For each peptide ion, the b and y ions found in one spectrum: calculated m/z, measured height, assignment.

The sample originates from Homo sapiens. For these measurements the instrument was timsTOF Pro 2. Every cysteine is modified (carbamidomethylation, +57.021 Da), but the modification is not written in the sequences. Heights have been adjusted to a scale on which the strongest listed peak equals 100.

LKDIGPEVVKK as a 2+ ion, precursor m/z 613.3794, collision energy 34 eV
357.2133 ... 100% = b3 / 473.3446 ... 55% = y4 / 527.3188 ... 71% = b5 / 699.4399 ... 38% = y6 /
756.4614 ... 30% = y7 / 984.5724 ... 39% = y9

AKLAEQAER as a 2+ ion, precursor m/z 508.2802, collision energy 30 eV
200.1394 ... 4% = b2 / 304.1616 ... 5% = y2 / 313.2234 ... 12% = b3 / 375.1987 ... 8% = y3 /
384.2605 ... 5% = b4 / 503.2572 ... 21% = y4 / 513.3031 ... 4% = b5 / 632.2998 ... 41% = y5 /
641.3617 ... 2% = b6 / 703.3369 ... 100% = y6 / 712.3988 ... 5% = b7 / 816.4210 ... 95% = y7 /
944.5160 ... 2% = y8

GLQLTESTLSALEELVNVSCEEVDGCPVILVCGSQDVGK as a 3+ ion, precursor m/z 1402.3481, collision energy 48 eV
418.2296 ... 56% = y4 / 546.2882 ... 77% = y5 / 686.3687 ... 46% = y13²⁺ / 690.3417 ... 14% = y7 /
850.3723 ... 25% = y8 / 943.5095 ... 34% = b9 / 1030.9850 ... 100% = y19²⁺ / 1062.5248 ... 26% = y10 /
1101.5786 ... 52% = b11 / 1111.0004 ... 83% = y20²⁺ / 1204.0505 ... 14% = y22²⁺ / 1214.6627 ... 27% = b12 /
1261.0720 ... 16% = y23²⁺ / 1310.6062 ... 36% = y24²⁺ / 1371.7301 ... 32% = y13 / 1472.7479 ... 25% = b14 /
1585.8319 ... 70% = b15 / 1631.7675 ... 67% = y30²⁺

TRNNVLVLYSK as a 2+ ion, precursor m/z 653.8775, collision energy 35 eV
234.1448 ... 76% = y2 / 397.2082 ... 100% = y3 / 486.2419 ... 28% = b4 / 510.2922 ... 23% = y4 /
585.3104 ... 93% = b5 / 609.3607 ... 14% = y5 / 698.3944 ... 52% = b6 / 722.4447 ... 13% = y6 /
797.4628 ... 90% = b7 / 910.5469 ... 89% = b8 / 1073.6102 ... 83% = b9 / 1160.6422 ... 33% = b10

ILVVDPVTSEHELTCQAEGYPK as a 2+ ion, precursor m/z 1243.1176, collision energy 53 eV
425.3122 ... 40% = b4 / 464.2504 ... 100% = y4 / 792.3887 ... 40% = y7 / 1166.5510 ... 40% = y10 /
1190.6416 ... 88% = b11 / 1432.7682 ... 84% = b13

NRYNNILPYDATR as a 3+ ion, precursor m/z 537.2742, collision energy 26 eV
347.2037 ... 69% = y3 / 361.6770 ... 61% = y6²⁺ / 388.1959 ... 32% = b6²⁺ / 462.2307 ... 49% = y4 /
548.2576 ... 29% = b4 / 625.2940 ... 15% = y5 / 662.3005 ... 64% = b5 / 722.3468 ... 100% = y6 /
775.3846 ... 38% = b6 / 835.4308 ... 27% = y7 / 888.4686 ... 50% = b7

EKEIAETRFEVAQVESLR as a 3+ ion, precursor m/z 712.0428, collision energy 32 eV
366.2060 ... 43% = y6²⁺ / 375.2350 ... 53% = y3 / 387.1874 ... 42% = b3 / 500.2715 ... 19% = b4 /
504.2776 ... 17% = y4 / 603.3461 ... 50% = y5 / 617.3091 ... 40% = b10²⁺ / 666.8433 ... 38% = b11²⁺ /
667.3647 ... 29% = y11²⁺ / 700.3512 ... 33% = b6 / 702.3619 ... 35% = b12²⁺ / 717.8886 ... 9% = y12²⁺ /
731.4046 ... 19% = y6 / 782.4099 ... 8% = y13²⁺ / 802.4418 ... 8% = y7 / 817.9285 ... 100% = y14²⁺ /
874.4705 ... 48% = y15²⁺ / 901.5101 ... 57% = y8 / 923.9627 ... 31% = b16²⁺ / 938.9918 ... 32% = y16²⁺ /
980.5048 ... 40% = b17²⁺ / 1003.0393 ... 17% = y17²⁺ / 1177.6212 ... 25% = y10 / 1403.7166 ... 36% = b12

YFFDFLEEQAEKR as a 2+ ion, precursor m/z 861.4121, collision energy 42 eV
303.2139 ... 44% = y2 / 311.1390 ... 100% = b2 / 432.2565 ... 23% = y3 / 458.2074 ... 24% = b3 /
503.2936 ... 57% = y4 / 573.2344 ... 66% = b4 / 631.3522 ... 52% = y5 / 720.3028 ... 26% = b5 /
760.3948 ... 37% = y6 / 889.4374 ... 65% = y7 / 962.4294 ... 38% = b7 / 1002.5214 ... 32% = y8 /
1091.4720 ... 41% = b8 / 1149.5898 ... 63% = y9 / 1264.6168 ... 29% = y10 / 1411.6852 ... 20% = y11 /
1419.6104 ... 12% = b11 / 1558.7537 ... 12% = y12

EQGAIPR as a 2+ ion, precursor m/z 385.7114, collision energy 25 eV
272.1717 ... 66% = y2 / 315.1299 ... 19% = b3 / 456.2929 ... 66% = y4 / 513.3143 ... 100% = y5 /
641.3729 ... 29% = y6

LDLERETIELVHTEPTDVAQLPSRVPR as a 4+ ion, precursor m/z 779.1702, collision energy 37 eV
342.2024 ... 29% = b3 / 471.2449 ... 17% = b4 / 550.2852 ... 59% = b9²⁺ / 561.8408 ... 44% = y10²⁺ /
606.8271 ... 30% = b10²⁺ / 619.3542 ... 55% = y11²⁺ / 627.3461 ... 32% = b5 / 669.8781 ... 62% = y12²⁺ /
711.4260 ... 8% = y6 / 718.4044 ... 81% = y13²⁺ / 724.8908 ... 50% = b12²⁺ / 775.4147 ... 100% = b13²⁺ /
782.9257 ... 43% = y14²⁺ / 833.4496 ... 46% = y15²⁺ / 839.9360 ... 37% = b14²⁺ / 901.9790 ... 9% = y16²⁺ /
970.5204 ... 15% = b8 / 996.4996 ... 21% = b17²⁺ / 1081.5524 ... 31% = b19²⁺ / 1099.5630 ... 26% = b9 /
1145.5817 ... 46% = b20²⁺ / 1202.1238 ... 8% = b21²⁺ / 1212.6471 ... 22% = b10 / 1311.7155 ... 31% = b11

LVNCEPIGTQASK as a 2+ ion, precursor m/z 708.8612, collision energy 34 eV
327.2027 ... 30% = b3 / 433.2405 ... 49% = y4 / 591.3097 ... 26% = y6 / 616.2759 ... 26% = b5 /
801.4465 ... 77% = y8 / 826.4128 ... 81% = b7 / 1090.5198 ... 26% = y10 / 1204.5626 ... 100% = y11

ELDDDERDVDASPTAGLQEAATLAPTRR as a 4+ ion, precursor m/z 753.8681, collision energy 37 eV
243.1339 ... 12% = b2 / 478.7854 ... 100% = y9²⁺ / 607.3360 ... 38% = y11²⁺ / 637.2626 ... 13% = b11²⁺ /
663.8781 ... 28% = y12²⁺ / 692.3888 ... 15% = y13²⁺ / 727.9073 ... 43% = y14²⁺ / 729.3050 ... 51% = b13²⁺ /
778.4312 ... 60% = y15²⁺ / 826.9576 ... 62% = y16²⁺ / 870.4736 ... 55% = y17²⁺ / 873.3585 ... 27% = b7 /
885.5265 ... 56% = y8 / 963.5056 ... 96% = y19²⁺ / 1070.5532 ... 13% = y21²⁺ / 1202.4807 ... 28% = b10 /
1360.5499 ... 23% = b12